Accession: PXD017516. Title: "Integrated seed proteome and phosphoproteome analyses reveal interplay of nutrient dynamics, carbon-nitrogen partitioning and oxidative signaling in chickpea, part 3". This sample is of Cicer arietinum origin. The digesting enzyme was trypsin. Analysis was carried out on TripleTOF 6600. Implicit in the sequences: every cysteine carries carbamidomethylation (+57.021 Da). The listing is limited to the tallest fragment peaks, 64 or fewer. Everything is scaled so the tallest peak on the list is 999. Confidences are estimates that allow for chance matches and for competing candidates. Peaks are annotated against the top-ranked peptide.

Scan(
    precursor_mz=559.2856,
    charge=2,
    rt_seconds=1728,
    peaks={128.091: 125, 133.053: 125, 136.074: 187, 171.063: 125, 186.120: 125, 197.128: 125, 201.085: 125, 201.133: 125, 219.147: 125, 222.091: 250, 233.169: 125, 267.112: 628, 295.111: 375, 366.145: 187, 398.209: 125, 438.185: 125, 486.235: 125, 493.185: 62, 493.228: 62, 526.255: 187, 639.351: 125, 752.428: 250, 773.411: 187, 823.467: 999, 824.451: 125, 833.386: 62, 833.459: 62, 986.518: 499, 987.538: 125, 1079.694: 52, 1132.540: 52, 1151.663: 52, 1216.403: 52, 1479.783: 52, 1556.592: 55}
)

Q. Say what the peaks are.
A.
526.255 → y4
752.428 → y6 +LI
823.467 → y7 +A
986.518 → y8 +Y
295.111 → b2 +MY
366.145 → b3 +A
267.112 → a2
493.228 → int IDTY
136.074 → immonium Y

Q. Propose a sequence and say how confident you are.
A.
1) MYALIDTYK (90%)

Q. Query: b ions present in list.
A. b2 and b3.